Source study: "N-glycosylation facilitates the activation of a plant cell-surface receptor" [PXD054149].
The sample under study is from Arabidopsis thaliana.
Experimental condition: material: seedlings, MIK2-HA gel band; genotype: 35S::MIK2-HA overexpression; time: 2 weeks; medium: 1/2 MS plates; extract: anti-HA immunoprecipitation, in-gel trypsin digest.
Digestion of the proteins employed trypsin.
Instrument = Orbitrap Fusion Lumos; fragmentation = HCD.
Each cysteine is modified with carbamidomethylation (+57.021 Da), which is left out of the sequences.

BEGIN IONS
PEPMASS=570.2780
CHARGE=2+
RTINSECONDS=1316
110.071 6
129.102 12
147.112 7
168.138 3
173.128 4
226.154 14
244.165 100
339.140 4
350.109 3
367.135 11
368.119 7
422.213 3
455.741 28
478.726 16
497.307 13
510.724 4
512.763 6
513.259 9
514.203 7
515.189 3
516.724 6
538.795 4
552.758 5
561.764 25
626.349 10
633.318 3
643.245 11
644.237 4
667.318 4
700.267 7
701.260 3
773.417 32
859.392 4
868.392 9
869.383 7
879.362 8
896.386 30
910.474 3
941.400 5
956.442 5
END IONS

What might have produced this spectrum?
DNHFEGPVPK - 0.99

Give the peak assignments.
* 147.112 = y1 +K
* 244.165 = y2 +P
* 497.307 = y5 +GPV
* 626.349 = y6 +E
* 773.417 = y7 +F
* 910.474 = y8 +H
* 455.741 = y8^2
* 512.763 = y9^2 +N
* 367.135 = b3 +DNH
* 514.203 = b4 +F
* 643.245 = b5 +E
* 700.267 = b6 +G
* 896.386 = b8 +PV
* 129.102 = y1-H2O
* 226.154 = y2-H2O
* 350.109 = b3-NH3
* 879.362 = b8-NH3
* 339.140 = a3
* 868.392 = a8
* 561.764 = precursor-NH3^2
* 110.071 = immonium H

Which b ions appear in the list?
b3, b4, b5, b6 and b8.